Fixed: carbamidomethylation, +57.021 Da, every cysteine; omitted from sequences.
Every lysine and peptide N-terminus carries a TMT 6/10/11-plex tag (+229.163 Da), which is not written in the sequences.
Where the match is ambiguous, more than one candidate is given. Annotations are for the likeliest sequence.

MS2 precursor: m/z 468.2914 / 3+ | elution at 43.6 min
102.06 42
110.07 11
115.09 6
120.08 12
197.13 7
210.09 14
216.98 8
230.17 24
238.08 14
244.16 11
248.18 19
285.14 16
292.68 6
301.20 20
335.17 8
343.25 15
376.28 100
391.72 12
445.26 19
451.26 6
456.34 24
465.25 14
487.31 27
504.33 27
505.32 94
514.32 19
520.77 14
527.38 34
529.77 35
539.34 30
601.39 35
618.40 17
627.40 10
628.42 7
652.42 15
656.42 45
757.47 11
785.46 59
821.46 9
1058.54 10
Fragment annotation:
- 376.28: y1 +K
- 505.32: y2 +E
- 618.40: y3 +I
- 343.25: b1 +L
- 456.34: b2 +L
- 527.38: b3 +A
- 656.42: b4 +E
- 785.46: b5 +E
- 487.31: y2-H2O
- 244.16: y2-H2O++
- 628.42: a4
- 757.47: a5
- 102.06: immonium E
- 230.17: cleaved tag
ID: LLAEEIEK
Estimated probability: 99%
Precursor mass error: +2.8 ppm
Source protein: KH domain-containing, RNA-binding, signal transduction-associated protein 2 (Khdrbs2, Q920F3)
Organism: Rattus norvegicus
Order not shown by the fragments: none

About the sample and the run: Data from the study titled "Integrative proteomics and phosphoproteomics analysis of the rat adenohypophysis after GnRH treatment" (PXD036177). Organism of origin: Rattus norvegicus. The sample: material: adenohypophysis; multiplexed conditions: negative control and GnRH (gonadorelin) treated. The proteins underwent trypsin digestion. Peptides were fragmented with HCD and the spectra were recorded on Q Exactive HF.